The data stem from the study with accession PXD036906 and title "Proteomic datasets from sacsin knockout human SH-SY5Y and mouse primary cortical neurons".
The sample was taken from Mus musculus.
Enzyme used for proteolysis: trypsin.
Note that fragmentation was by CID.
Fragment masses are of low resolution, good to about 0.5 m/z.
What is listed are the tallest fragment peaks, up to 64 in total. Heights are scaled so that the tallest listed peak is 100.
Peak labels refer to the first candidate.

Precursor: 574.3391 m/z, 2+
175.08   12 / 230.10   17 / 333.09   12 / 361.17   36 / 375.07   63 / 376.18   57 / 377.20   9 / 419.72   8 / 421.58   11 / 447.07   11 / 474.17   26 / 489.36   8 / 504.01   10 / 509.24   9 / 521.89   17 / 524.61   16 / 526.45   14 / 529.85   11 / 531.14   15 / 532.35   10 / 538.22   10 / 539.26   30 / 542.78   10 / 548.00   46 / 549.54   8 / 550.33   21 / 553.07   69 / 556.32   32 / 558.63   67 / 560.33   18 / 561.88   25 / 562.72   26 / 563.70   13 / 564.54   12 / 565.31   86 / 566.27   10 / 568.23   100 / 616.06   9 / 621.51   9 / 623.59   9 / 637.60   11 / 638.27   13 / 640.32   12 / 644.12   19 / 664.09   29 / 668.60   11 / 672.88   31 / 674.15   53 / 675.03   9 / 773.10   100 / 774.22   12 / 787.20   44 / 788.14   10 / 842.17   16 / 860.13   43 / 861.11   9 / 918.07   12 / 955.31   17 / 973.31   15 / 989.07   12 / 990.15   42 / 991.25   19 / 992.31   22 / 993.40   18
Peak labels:
175.08 y1
375.07 y3
504.01 y4
674.15 y6
787.20 y7
361.17 b1
474.17 b2
531.14 b3
644.12 b4
773.10 b5
860.13 b6
973.31 b7
842.17 b6-H2O
955.31 b7-H2O
333.09 a1
565.31 p-H2O²⁺
675.03 y6 isotope
774.22 b5 isotope
788.14 y7 isotope
861.11 b6 isotope
Top hit: (tmt)-MIGLESLR
ID confidence: 0.99
Modifications: a TMT 6/10/11-plex tag on the N-terminus; Molecular formula: C47[13C]4H91N12[15N]O14S; Monoisotopic mass: 1146.6634 Da; Bonds covered: 7 of 7; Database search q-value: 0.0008; Organism: Mus musculus; Neutral mass: 1146.664 Da; Residues whose order the peaks leave open: none